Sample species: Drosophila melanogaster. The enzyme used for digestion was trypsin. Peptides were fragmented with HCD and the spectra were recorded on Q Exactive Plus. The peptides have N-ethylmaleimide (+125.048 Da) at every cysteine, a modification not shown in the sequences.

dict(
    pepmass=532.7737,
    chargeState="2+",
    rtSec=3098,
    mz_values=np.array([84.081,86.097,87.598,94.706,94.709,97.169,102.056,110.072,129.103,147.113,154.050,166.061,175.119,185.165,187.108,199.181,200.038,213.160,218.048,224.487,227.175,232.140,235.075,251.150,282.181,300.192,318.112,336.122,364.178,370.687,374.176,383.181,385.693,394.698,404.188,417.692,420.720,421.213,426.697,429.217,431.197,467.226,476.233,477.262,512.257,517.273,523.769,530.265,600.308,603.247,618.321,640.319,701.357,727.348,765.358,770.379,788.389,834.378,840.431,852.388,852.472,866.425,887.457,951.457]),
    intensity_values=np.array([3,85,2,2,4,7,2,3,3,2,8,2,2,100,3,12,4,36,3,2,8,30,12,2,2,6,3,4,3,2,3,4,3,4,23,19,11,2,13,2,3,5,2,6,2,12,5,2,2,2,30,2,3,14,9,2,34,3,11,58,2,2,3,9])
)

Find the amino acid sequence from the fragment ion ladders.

The precursor, m/z 532.7737 with charge state 2+, has neutral mass 1063.533 Da.

y series from the C-terminal end, starting value H2O + H+ (19.018):
y1 175.119: +156.101 = R
y2 232.140: +57.021 = G
y4 404.188: +172.048 = a gap, perhaps D + G
y5 517.273: +113.085 = L/I
y6 618.321: +101.048 = T
y7 765.358: +147.037 = M(+15.99)
y8 852.388: +87.030 = S
y9 951.457: +99.069 = V
From the last y ion up to MH+: 113.08 = L/I

Starting from a proton (1.007), the b series reads from the N-terminus:
b2 213.160: +212.153 = a gap, perhaps L/I + V
b3 300.192: +87.032 = S

Combined: LVSM(ox)TL[172.048 Da]GR. These steps give only the mass of each gap. Leu and Ile weigh the same, so both are written L.

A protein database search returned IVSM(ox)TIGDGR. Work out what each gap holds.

GD weighs 172.048, for the gap of 172.048.
Whole peptide: calculated 1063.533 Da, measured 1063.533.

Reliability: 99%
Annotated peaks: {"185.165": "a2+", "86.097": "immonium L/I", "852.388": "y8+", "213.160": "b2+", "788.389": "y8-CH4SO+", "618.321": "y6+", "232.140": "y2+", "404.188": "y4+", "417.692": "y8-H2O++", "426.697": "y8++", "517.273": "y5+", "235.075": "internal-SM(ox)", "765.358": "y7+", "951.457": "y9+", "300.192": "b3+", "467.226": "y9-H2O++", "523.769": "prec-H2O++", "394.698": "y8-CH4SO++", "336.122": "internal-SM(ox)T", "383.181": "y7++", "701.357": "y7-CH4SO+", "318.112": "internal-SM(ox)T-H2O", "374.176": "y7-H2O++", "187.108": "internal-VS", "834.378": "y8-H2O+", "887.457": "y9-CH4SO+", "600.308": "y6-H2O+", "476.233": "y9++", "175.119": "y1+", "282.181": "b3-H2O+", "530.265": "b5-H2O+", "429.217": "b4-H2O+"}